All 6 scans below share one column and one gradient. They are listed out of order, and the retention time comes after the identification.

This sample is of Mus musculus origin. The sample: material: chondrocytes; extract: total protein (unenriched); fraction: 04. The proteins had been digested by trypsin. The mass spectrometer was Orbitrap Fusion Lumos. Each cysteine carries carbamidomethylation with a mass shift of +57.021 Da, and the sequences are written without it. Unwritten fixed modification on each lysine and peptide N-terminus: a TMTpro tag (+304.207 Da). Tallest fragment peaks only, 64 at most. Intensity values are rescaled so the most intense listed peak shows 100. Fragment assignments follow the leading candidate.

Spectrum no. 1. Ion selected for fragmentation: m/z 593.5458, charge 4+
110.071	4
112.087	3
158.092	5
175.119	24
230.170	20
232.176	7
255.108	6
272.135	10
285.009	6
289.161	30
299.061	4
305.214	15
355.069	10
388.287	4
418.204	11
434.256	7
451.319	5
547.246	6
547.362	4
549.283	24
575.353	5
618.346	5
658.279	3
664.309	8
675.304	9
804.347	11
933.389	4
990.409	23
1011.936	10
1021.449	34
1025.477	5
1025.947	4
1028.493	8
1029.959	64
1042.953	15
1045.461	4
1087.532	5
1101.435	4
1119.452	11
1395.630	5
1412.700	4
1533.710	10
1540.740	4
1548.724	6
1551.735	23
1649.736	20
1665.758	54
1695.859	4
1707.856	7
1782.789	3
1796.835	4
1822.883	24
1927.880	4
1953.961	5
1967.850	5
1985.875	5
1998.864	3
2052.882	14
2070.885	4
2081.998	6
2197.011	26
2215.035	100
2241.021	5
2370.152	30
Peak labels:
289.161 → y2
549.283 → b2
175.119 → y1
1822.883 → y12
990.409 → y8
305.214 → intact tag
804.347 → y6
1119.452 → y9
418.204 → y3
272.135 → y2-NH3
675.304 → y5
664.309 → b3
1707.856 → y11
434.256 → b1
547.246 → y4
158.092 → y1-NH3
1953.961 → b11
618.346 → b5-NH3^2
1101.435 → y9-H2O
933.389 → y7
112.087 → immonium R-NH3
658.279 → y5-NH3
What it could be:
* EDDRKEGEEQEENR, probability 99%
RT (min): 25.3

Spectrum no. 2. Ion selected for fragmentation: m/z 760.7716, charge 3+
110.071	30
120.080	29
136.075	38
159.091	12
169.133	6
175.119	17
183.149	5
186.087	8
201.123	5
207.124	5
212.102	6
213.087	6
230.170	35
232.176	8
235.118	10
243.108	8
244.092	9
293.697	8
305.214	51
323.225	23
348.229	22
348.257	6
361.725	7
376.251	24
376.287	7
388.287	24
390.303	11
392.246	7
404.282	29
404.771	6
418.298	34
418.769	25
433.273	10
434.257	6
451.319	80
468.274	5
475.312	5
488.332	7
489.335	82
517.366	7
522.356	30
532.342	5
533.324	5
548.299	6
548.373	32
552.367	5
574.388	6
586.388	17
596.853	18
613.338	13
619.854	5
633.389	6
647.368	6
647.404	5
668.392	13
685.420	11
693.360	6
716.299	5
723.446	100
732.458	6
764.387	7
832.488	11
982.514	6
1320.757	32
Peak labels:
723.446 → b4
489.335 → b2
451.319 → y1
305.214 → intact tag
136.075 → immonium Y
1320.757 → b10
110.071 → immonium H
522.356 → y2
120.080 → immonium F
418.769 → b5^2
376.251 → b1
596.853 → b8^2
586.388 → b3
668.392 → y3-NH3
685.420 → y3
832.488 → y4
235.118 → int(PH)
244.092 → int(QD)
186.087 → int(GQ)
348.257 → a1
207.124 → int(PH-CO)
475.312 → b6^2
What it could be:
* ALPHLIQDAGQFYAK, probability 99%
RT (min): 100.0

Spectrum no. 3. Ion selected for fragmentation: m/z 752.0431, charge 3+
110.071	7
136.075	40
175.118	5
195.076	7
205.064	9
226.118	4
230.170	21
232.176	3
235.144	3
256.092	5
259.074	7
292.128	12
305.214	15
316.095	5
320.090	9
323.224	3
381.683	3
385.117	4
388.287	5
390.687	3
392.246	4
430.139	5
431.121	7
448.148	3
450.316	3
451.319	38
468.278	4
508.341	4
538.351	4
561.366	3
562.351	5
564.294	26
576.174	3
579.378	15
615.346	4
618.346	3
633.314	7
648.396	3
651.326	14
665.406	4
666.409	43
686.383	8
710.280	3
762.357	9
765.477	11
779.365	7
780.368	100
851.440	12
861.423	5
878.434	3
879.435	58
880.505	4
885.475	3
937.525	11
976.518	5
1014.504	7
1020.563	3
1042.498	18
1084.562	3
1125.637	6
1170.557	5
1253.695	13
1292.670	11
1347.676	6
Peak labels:
780.368 → b5
879.435 → b6
666.409 → y3
136.075 → immonium Y
451.319 → y1
564.294 → b3
1042.498 → b7
579.378 → y2
305.214 → intact tag
651.326 → b4
851.440 → a6
292.128 → int(YQ)
937.525 → y6
765.477 → y4
205.064 → int(M(ox)G)
320.090 → int(M(ox)GD)
762.357 → b5-H2O
1014.504 → a7
633.314 → b4-H2O
1170.557 → b8
562.351 → y2-NH3
861.423 → b6-H2O
392.246 → b1
880.505 → y5
1020.563 → y7-CH4SO
1084.562 → y7
648.396 → y3-H2O
448.148 → int(QM(ox)GD)
561.366 → y2-H2O
What it could be:
* SGDSEVYQM(ox)GDVSQK, probability 99%
RT (min): 52.4

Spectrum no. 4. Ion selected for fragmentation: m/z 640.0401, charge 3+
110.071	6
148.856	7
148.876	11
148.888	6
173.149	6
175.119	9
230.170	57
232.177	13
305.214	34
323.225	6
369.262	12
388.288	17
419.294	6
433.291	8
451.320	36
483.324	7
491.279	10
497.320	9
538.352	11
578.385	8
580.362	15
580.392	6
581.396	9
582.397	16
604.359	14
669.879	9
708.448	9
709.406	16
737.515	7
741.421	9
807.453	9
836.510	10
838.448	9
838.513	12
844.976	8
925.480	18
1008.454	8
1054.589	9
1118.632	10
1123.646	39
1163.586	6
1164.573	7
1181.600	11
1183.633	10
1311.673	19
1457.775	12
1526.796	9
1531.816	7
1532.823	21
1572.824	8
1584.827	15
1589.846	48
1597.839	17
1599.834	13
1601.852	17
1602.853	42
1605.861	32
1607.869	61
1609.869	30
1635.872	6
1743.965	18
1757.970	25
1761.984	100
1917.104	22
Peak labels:
451.320 → y1
305.214 → intact tag
925.480 → y5
709.406 → y3
580.362 → y2
369.262 → b1^2
1181.600 → y7
669.879 → b6^2
838.448 → y4
497.320 → b3^2
433.291 → b2^2
1164.573 → y7-NH3
737.515 → b1
1163.586 → y7-H2O
What it could be:
* KQQSEEEK, probability 99%
RT (min): 35.2

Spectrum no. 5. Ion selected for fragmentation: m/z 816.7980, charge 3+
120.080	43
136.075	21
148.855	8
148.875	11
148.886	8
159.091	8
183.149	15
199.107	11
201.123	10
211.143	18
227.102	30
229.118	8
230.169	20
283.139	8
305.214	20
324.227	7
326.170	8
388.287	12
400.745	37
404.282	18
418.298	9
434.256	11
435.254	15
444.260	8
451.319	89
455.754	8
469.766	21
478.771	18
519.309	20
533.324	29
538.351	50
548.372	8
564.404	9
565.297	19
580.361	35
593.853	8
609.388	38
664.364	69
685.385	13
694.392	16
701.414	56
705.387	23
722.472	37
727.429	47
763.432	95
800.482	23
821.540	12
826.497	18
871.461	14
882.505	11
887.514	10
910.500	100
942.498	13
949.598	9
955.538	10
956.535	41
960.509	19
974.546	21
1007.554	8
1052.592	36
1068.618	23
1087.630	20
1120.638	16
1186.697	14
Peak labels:
910.500 → b5
763.432 → b4
451.319 → y1
664.364 → b3
727.429 → y3
120.080 → immonium F
1052.592 → y6
580.361 → y2
227.102 → int(PE)
136.075 → immonium Y
305.214 → intact tag
565.297 → b2
211.143 → int(PL)
826.497 → y4
1120.638 → b7
183.149 → int(PL-CO)
882.505 → a5
434.256 → b1
199.107 → int(PE-CO)
201.123 → int(EV-CO)
955.538 → y5
229.118 → int(EV)
326.170 → int(PEV)
1007.554 → b6
324.227 → int(PLL)
What it could be:
* EMVVFPLLYPEVFEK, probability 99%
Probable co-eluting peptide: VEPAVSSIVNSIQVLASK (3+), giving b2 533.324, y2 538.351, y3 609.388, b4 701.414, y4 722.472, b5 800.482, y5 821.540, b6 887.514, y6 949.598, b7 974.546, b8 1087.630, b9 1186.697
RT (min): 130.6

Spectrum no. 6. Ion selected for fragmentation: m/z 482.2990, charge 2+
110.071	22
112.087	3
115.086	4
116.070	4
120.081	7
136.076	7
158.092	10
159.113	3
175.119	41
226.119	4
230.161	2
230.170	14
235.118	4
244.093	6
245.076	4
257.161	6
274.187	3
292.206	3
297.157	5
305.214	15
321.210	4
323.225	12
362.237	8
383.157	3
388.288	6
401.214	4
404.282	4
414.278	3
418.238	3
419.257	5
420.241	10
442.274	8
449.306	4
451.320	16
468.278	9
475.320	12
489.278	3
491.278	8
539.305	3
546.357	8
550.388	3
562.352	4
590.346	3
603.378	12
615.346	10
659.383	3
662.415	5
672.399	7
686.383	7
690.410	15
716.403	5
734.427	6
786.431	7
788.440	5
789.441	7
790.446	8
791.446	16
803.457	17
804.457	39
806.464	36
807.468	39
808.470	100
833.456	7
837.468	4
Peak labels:
175.119 → y1
690.410 → b5
305.214 → intact tag
603.378 → b4
475.320 → b2
158.092 → y1-NH3
362.237 → b1
546.357 → b3
672.399 → b5-H2O
257.161 → y2-NH3
662.415 → a5
401.214 → y4-NH3
418.238 → y4
489.278 → y5
112.087 → immonium R-NH3
274.187 → y2
What it could be:
* GLAGSVR, probability 99%
RT (min): 42.0